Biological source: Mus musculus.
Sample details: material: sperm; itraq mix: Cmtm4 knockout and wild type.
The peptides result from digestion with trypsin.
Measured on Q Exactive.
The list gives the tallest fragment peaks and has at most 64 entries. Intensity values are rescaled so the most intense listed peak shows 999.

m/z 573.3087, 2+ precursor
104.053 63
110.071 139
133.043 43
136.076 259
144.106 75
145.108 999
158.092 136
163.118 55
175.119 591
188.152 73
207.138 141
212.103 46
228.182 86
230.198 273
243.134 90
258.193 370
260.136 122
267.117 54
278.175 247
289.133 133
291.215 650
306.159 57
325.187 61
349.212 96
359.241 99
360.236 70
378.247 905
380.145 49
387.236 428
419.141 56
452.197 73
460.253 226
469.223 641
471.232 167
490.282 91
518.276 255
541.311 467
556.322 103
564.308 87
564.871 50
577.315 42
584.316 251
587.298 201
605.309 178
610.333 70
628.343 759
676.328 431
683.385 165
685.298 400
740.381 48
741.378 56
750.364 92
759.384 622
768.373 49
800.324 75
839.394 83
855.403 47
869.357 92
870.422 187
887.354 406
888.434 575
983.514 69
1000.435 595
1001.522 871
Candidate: [iTRAQ4plex]-LEMSYSK[iTRAQ4plex] - almost certain, 99%
Chemical formula: C45[13C]6H84N10[15N]2O15S | Calculated mass: 1144.6042 Da | Backbone bonds with an ion: 6 of 6 | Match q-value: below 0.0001 | Source protein: UDP-N-acetylglucosamine--dolichyl-phosphate N-acetylglucosaminephosphotransferase (Dpagt1, P42867) | Residues: 316-322 | Observed mass: 1144.603 Da
Assigned peaks: imm(M) = 104.053, imm(Y) = 136.076, cleaved tag = 145.108, a1 = 230.198, b1 = 258.193, y1 = 291.215, y4-NH3^2 = 306.159, a2 = 359.241, y2-H2O = 360.236, y2 = 378.247, b2 = 387.236, a3 = 490.282, b3 = 518.276, y3 = 541.311, precursor-H2O^2 = 564.308, a4 = 577.315, b4-H2O = 587.298, b4 = 605.309, y4-H2O = 610.333, y4 = 628.343, a5 = 740.381, y5-H2O = 741.378, b5-H2O = 750.364, y5 = 759.384, b5 = 768.373, b6 = 855.403, y6-H2O = 870.422, y6 = 888.434